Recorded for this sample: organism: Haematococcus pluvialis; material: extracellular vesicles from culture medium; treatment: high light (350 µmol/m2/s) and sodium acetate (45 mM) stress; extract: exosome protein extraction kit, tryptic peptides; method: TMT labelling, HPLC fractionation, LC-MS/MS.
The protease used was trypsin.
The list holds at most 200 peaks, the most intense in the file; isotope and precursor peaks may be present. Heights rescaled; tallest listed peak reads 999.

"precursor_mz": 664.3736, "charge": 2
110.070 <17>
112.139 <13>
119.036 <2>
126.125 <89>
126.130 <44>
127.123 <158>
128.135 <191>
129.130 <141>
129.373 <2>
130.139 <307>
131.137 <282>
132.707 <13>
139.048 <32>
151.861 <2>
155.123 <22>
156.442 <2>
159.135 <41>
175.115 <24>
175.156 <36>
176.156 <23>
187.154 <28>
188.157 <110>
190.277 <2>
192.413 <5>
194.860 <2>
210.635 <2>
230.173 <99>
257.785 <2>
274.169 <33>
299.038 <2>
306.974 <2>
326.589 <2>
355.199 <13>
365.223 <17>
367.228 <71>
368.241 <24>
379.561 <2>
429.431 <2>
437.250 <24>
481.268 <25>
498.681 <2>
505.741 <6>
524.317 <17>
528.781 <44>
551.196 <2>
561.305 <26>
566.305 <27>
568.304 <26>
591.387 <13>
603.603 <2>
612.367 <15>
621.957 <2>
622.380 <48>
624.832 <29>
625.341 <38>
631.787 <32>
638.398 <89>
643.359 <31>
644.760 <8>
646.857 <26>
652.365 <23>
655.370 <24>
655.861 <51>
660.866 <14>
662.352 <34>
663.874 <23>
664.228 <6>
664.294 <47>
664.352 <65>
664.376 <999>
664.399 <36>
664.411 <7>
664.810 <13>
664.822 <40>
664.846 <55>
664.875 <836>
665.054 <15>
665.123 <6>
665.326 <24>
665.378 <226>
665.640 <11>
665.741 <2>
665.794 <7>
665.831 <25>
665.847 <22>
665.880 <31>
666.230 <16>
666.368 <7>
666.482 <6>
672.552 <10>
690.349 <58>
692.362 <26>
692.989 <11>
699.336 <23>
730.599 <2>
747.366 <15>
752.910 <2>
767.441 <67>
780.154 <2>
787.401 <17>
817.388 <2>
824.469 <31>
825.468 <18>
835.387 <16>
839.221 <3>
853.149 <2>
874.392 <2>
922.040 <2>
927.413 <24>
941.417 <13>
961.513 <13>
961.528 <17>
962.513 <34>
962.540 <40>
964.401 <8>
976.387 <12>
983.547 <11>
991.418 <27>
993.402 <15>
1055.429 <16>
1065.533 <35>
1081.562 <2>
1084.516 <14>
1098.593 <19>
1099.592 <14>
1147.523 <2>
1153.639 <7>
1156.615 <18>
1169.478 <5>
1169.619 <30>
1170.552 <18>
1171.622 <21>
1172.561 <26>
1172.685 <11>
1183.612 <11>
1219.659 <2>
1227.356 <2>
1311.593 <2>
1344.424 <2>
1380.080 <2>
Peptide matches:
- [+229.1629]-HHGEPPVAVR | high, 98%
Modifications: a TMT 6/10/11-plex tag on the N-terminus | Calculated monoisotopic mass: 1326.7360 Da | Source protein: D-isomer specific 2-hydroxyacid dehydrogenase NAD-binding domain-containing protein (HaLaN_00704, A0A699Y7I6) | Residues: 139-148 | Observed mass: 1326.733 Da
Interpreted peaks: 664.376 -> parent 2+, 130.139 -> reporter ion, 131.137 -> reporter ion, 128.135 -> reporter ion, 127.123 -> reporter ion, 129.130 -> reporter ion, 126.125 -> reporter ion, 638.398 -> y6, 367.228 -> b1, 767.441 -> y7, 690.349 -> b4, 655.861 -> parent-NH3 2+, 126.130 -> reporter ion, 662.352 -> a4, 824.469 -> y8, 561.305 -> b3, 568.304 -> b9-H2O 2+, 481.268 -> y9 2+, 655.370 -> parent-H2O 2+, 825.468 -> y8 isotope, 787.401 -> b5, 110.070 -> imm. H, 524.317 -> y5-NH3, 961.528 -> y9, 1153.639 -> b9